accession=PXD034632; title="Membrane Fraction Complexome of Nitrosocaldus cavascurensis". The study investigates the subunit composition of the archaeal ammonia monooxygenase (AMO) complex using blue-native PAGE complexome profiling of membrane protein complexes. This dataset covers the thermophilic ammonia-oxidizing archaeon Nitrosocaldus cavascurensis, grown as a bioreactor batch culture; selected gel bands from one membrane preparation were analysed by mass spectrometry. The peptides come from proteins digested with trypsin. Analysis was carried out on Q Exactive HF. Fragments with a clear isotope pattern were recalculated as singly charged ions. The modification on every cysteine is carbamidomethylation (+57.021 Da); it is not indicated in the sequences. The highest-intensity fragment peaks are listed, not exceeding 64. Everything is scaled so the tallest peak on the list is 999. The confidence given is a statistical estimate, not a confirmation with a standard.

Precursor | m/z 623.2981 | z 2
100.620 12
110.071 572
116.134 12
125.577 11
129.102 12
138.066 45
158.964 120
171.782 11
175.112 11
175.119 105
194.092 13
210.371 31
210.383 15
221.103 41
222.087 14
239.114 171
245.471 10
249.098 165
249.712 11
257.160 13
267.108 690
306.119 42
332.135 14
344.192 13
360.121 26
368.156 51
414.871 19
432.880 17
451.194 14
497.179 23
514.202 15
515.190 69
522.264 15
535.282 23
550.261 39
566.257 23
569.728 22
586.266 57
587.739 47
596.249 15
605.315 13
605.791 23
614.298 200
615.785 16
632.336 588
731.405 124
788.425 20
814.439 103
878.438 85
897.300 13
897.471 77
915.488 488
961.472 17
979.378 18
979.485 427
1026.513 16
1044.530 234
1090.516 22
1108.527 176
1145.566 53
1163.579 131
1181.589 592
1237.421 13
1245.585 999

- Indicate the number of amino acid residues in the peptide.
  Number of residues: 11.

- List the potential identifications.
  HETM[+15.9949]VPSSSVR (almost certain, 99%)

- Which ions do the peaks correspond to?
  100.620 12 unassigned
110.071 572 imm(H)
116.134 12 unassigned
125.577 11 unassigned
129.102 12 unassigned
138.066 45 unassigned
158.964 120 unassigned
171.782 11 unassigned
175.112 11 unassigned
175.119 105 y1
194.092 13 unassigned
210.371 31 unassigned
210.383 15 unassigned
221.103 41 unassigned
222.087 14 unassigned
239.114 171 a2
245.471 10 unassigned
249.098 165 b2-H2O
249.712 11 unassigned
257.160 13 y2-NH3
267.108 690 b2
306.119 42 unassigned
332.135 14 unassigned
344.192 13 y3-NH3
360.121 26 unassigned
368.156 51 b3
414.871 19 unassigned
432.880 17 unassigned
451.194 14 b4-CH4SO
497.179 23 b4-H2O
514.202 15 unassigned
515.190 69 b4
522.264 15 unassigned
535.282 23 y5
550.261 39 b5-CH4SO
566.257 23 unassigned
569.728 22 unassigned
586.266 57 unassigned
587.739 47 unassigned
596.249 15 b5-H2O
605.315 13 unassigned
605.791 23 unassigned
614.298 200 prec-H2O 2+
615.785 16 unassigned
632.336 588 y6
731.405 124 y7
788.425 20 unassigned
814.439 103 y8-CH4SO
878.438 85 y8
897.300 13 unassigned
897.471 77 unassigned
915.488 488 y9-CH4SO
961.472 17 y9-H2O
979.378 18 unassigned
979.485 427 y9
1026.513 16 unassigned
1044.530 234 y10-CH4SO
1090.516 22 y10-H2O
1108.527 176 y10
1145.566 53 unassigned
1163.579 131 unassigned
1181.589 592 unassigned
1237.421 13 unassigned
1245.585 999 prec

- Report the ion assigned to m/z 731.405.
  The ion at m/z 731.405 is y7, corresponding to the last 7 residues (VPSSSVR), charge 1+.

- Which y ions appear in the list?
  y1, y5, y6, y7, y8, y9 and y10.

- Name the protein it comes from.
  Uncharacterized protein (NCAV_0976, A0A2K5AR74), residues 210 to 220.